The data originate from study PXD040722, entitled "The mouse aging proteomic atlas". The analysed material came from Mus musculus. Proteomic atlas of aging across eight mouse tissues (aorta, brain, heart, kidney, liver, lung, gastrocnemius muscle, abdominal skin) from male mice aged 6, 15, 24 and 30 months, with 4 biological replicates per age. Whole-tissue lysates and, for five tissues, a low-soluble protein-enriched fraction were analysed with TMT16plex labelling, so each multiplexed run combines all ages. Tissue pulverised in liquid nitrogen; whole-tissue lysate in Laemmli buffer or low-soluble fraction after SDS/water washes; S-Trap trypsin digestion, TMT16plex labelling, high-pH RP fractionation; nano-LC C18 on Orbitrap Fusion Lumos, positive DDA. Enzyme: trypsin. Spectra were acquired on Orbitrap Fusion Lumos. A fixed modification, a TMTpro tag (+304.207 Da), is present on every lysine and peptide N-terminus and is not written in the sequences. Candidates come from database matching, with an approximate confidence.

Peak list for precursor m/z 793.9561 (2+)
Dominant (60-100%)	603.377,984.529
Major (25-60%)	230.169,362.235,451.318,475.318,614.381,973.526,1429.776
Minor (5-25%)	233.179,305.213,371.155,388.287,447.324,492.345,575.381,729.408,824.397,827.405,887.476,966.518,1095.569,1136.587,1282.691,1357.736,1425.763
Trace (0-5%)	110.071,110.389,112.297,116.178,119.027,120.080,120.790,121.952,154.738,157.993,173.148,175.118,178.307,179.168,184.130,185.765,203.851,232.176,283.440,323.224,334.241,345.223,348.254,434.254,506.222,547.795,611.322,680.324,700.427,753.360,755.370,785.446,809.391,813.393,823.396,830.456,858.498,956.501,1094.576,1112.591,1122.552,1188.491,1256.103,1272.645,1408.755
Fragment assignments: 451.318 is y_1, 614.381 is y_2, 729.408 is y_3, 830.456 is y_4, 887.476 is y_5, 984.529 is y_6, 1112.591 is y_7, 362.235 is b_1, 475.318 is b_2, 603.377 is b_3, 700.427 is b_4, 858.498 is b_6, 973.526 is b_7, 1136.587 is b_8, 966.518 is y_6-H2O, 1094.576 is y_7-H2O, 1095.569 is y_7-NH3, 547.795 is y_7-H2O++, 956.501 is b_7-NH3, 334.241 is a_1, 447.324 is a_2, 575.381 is a_3, 785.446 is parent-NH3++, 371.155 is internal PGTD, 305.213 is tag ion
Top candidate: GLQPGTDYK (almost certain)
Mods: only the fixed ones
Intensity explained: 71%
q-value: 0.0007
Protein match: Fibronectin (Fn1, P11276)
Taxon: Mus musculus
Precursor neutral mass: 1585.898 Da
Order not fixed by the main ion series: none